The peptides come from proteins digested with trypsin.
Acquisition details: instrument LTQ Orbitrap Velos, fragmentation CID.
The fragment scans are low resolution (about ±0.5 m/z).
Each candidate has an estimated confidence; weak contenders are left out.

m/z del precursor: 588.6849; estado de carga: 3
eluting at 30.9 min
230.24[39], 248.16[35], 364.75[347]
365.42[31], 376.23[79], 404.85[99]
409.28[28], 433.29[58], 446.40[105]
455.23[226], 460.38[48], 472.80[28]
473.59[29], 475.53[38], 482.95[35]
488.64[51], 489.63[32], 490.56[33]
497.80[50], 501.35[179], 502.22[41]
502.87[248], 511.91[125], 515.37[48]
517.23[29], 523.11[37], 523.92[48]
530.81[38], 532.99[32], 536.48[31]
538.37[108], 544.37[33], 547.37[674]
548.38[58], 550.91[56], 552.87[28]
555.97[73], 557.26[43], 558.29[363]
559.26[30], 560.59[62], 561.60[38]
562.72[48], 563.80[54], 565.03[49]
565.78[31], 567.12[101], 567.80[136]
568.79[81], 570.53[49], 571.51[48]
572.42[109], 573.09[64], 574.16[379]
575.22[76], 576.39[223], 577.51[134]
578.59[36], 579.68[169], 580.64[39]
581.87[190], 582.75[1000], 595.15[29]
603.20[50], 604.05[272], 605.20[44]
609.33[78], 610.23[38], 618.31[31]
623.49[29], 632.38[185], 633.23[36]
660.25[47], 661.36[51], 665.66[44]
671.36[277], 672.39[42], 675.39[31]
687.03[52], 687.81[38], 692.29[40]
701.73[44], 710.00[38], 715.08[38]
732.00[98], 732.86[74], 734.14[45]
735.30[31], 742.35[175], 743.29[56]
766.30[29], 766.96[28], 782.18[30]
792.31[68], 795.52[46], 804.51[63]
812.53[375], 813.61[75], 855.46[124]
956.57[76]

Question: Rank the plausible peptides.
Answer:
* (tmt)-SGAIIHTIALGPSAAR (secure)

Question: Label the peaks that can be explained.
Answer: y5+ at 501.35, y8+ at 742.35, y9+ at 855.46, y10+ at 956.57, b6++ at 404.85, b7++ at 455.23, b8++ at 511.91, b11++ at 632.38, b8-H2O++ at 502.87, b9-H2O++ or y11-H2O++ at 538.37, y11++ or b9++ at 547.37, y6+ or b4+ at 558.29, y12++ or b10++ at 604.05, y7+ or b5+ at 671.36, prec-H2O+++ at 582.75, y5+ iso1 at 502.22, y8+ iso1 at 743.29